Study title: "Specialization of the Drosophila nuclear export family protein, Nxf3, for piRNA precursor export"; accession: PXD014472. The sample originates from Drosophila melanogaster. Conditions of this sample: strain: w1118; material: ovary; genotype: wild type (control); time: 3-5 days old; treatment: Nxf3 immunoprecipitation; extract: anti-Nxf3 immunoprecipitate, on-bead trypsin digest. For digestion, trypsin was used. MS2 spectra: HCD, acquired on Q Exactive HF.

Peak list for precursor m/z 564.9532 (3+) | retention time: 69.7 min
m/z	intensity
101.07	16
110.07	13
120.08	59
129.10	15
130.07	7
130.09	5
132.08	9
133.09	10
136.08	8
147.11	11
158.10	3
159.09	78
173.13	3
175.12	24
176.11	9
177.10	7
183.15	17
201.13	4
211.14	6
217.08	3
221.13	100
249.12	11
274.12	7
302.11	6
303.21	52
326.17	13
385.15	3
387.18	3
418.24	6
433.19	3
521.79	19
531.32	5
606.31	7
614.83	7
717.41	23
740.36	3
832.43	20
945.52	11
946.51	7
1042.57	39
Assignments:
- y1+, 175.12
- y2+, 303.21
- y3+, 418.24
- y4+, 531.32
- y5+, 717.41
- y6+, 832.43
- y7+, 945.52
- y8+, 1042.57
- y8++, 521.79
- y9++, 614.83
- b2+, 249.12
- y1-NH3+, 158.10
- y9-NH3++, 606.31
- a2+, 221.13
- int(PL-CO), 183.15
- int(PL), 211.14
- int(TD), 217.08
- int(DW-CO), 274.12
- int(DW), 302.11
- int(PLD), 326.17
- int(PLDWLD), 740.36
- immonium F, 120.08
- immonium W, 159.09
Top candidate: TFTDWPLDWLDKR
Confidence in the match: high
Mass error: +4.1 ppm
Matched intensity: 80%
Bond coverage: 10 of 12
Source protein: Death-associated inhibitor of apoptosis 1 (Diap1, Q24306)
Position in protein: 50-62
Species: Drosophila melanogaster